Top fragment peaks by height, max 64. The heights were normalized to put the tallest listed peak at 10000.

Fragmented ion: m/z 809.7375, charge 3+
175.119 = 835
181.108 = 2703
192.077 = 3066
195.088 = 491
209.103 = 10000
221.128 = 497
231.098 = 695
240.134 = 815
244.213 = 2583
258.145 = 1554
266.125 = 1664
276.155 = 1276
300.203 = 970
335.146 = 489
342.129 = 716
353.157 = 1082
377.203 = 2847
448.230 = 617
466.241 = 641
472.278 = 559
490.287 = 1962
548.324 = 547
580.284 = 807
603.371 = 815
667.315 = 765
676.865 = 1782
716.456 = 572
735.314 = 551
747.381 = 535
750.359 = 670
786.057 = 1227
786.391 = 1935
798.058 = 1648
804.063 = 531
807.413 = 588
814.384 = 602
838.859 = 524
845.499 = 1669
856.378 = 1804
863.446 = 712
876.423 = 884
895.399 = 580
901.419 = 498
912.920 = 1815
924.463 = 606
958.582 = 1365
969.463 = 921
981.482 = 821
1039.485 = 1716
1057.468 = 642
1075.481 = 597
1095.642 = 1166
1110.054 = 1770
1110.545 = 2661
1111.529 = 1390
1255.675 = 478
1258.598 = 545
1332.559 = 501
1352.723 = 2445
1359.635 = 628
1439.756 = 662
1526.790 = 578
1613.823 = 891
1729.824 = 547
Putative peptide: AHGSINSFSSSPC[Carbamidomethyl]HIELILTEK 0.50 or AHGSINSFSSSPC[Carbamidomethyl]HIEIILTEK 0.50
Explained peaks for the leading candidate: 209.103 b2 | 377.203 y3 | 181.108 a2 | 1352.723 y11 | 490.287 y4 | 786.391 a8 | 912.920 b17^2 | 856.378 b16^2 | 676.865 y11^2 | 1110.054 y20^2 | 845.499 y7 | 266.125 b3 | 258.145 y2-H2O | 958.582 y8 | 276.155 y2 | 786.057 y21^3 | 1095.642 y9 | 353.157 b4 | 969.463 b18^2 | 1613.823 y14 | 981.482 y17^2 | 603.371 y5 | 580.284 b6 | 667.315 b7 | 231.098 internal TE | 750.359 internal PC[Carbamidomethyl]HIEL | 1439.756 y12 | 1057.468 b11-H2O | 466.241 b5 | 448.230 b5-H2O | 924.463 y16^2 | 814.384 b8 | 1075.481 b11 | 807.413 y14^2 | 1526.790 y13 | 716.456 y6 | 472.278 y4-H2O | 735.314 b14^2 | 548.324 y9^2 | 804.063 p-NH3^3 | 1332.559 b13 | 901.419 b9 | 195.088 internal HG | 335.146 b4-H2O | 1255.675 y10

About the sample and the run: The biological source of the sample is Entamoeba histolytica HM-1:IMSS. Experimental condition: strain: HM-1:IMSS; material: trophozoites; genotype: empty vector (pEhEx-HA mock); treatment: DSP crosslinking; medium: BIS medium; extract: anti-HA co-immunoprecipitation eluate. Peptides were generated by digestion with trypsin. The mass spectrometer used for acquisition was Orbitrap Fusion Lumos.